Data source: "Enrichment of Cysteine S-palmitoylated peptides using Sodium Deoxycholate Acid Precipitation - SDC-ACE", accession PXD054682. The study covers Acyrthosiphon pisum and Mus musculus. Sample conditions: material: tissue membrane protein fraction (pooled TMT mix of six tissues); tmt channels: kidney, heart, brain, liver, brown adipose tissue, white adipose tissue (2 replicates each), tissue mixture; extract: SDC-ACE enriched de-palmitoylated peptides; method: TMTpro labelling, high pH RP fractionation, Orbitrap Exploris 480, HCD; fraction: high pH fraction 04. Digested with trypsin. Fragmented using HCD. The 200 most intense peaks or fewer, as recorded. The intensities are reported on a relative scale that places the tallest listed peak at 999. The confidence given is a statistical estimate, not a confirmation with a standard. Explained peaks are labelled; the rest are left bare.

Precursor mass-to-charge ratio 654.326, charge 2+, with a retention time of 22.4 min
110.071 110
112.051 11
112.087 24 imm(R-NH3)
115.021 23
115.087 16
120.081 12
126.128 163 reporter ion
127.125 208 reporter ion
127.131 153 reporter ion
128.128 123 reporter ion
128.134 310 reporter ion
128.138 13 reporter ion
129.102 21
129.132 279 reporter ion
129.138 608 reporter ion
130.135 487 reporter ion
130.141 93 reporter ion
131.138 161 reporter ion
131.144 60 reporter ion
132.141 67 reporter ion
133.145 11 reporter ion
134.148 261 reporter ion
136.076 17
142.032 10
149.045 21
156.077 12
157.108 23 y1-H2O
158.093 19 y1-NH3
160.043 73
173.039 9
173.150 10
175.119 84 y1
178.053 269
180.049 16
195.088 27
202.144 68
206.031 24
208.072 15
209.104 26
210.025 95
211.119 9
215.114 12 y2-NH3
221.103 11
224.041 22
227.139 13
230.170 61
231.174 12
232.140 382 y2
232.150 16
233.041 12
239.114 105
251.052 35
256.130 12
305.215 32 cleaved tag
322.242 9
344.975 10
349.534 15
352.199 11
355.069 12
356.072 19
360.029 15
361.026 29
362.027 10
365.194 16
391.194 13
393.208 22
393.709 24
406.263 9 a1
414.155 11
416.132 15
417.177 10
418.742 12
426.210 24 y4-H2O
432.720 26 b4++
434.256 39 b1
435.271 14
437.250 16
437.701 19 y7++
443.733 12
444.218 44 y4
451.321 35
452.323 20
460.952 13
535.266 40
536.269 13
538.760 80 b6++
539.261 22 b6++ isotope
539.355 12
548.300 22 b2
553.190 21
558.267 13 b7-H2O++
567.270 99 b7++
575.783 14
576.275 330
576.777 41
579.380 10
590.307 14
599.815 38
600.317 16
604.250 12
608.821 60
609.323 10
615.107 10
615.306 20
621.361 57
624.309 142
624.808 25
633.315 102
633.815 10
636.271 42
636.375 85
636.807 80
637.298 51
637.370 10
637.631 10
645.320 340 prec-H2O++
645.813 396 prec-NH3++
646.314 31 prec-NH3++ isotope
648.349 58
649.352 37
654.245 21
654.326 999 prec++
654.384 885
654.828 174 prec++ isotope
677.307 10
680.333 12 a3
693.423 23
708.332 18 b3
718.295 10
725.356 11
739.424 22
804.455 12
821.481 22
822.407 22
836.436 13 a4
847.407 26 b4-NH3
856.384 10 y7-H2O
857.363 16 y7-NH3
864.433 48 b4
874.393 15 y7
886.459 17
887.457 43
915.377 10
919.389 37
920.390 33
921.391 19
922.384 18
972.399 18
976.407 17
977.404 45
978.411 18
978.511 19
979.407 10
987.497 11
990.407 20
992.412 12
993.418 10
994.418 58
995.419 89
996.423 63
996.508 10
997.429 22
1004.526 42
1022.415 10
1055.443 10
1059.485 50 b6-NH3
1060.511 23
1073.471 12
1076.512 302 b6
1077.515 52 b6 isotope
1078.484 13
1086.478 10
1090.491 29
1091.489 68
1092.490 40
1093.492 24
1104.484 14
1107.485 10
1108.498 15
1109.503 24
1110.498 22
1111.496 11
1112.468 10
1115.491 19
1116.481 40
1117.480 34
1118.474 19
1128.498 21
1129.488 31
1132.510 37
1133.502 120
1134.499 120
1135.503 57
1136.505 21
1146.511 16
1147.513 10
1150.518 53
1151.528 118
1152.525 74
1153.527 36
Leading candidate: (tmtpro)-ENC(cam)RPDGR (very likely, 95%)
Elemental formula: C45[13C]7H87N17[15N]2O18S
Calculated monoisotopic mass: 1306.6373 Da
Matched intensity: 53%
Bonds covered: 6 of 7
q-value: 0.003
Source protein: Exosome complex component RRP43 (Exosc8, Q9D753)
Position in protein: 20-27
Residues whose order the peaks leave open: P5-D6